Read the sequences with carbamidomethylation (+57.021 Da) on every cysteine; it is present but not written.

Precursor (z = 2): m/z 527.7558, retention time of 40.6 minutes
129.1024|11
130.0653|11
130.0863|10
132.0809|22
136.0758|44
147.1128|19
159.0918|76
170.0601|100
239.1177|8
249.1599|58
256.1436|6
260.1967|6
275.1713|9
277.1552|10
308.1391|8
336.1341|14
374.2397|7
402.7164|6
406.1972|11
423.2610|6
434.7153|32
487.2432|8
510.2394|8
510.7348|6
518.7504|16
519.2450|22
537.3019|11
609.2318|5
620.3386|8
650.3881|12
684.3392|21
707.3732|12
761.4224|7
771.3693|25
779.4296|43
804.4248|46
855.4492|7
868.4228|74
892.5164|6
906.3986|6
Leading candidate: WPSNM[+15.9949]YLK, probability 0.99
Precursor error: +1.6 ppm
Matched intensity: 63%
Bonds covered: 6 of 7
Protein match: Rho-related BTB domain-containing protein 3 (RHOBTB3, O94955)
Protein positions: 585-592
Observed mass: 1053.497 Da
Matched peaks:
147.1128 y1 +K
260.1967 y2 +L
423.2610 y3 +Y
684.3392 y5 +NM[+15.9949]
771.3693 y6 +S
868.4228 y7 +P
434.7153 y7^2+
129.1024 y1-H2O
130.0863 y1-NH3
620.3386 y5-CH4SO
707.3732 y6-CH4SO
804.4248 y7-CH4SO
402.7164 y7-CH4SO^2+
256.1436 a2
518.7504 precursor-H2O^2+
519.2450 precursor-NH3^2+
249.1599 int YL-CO
277.1552 int YL
609.2318 int PSNM[+15.9949]Y
136.0758 imm(Y)
159.0918 imm(W)

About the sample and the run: Species sampled: Homo sapiens. Proteins were digested with trypsin. Fragmented using HCD.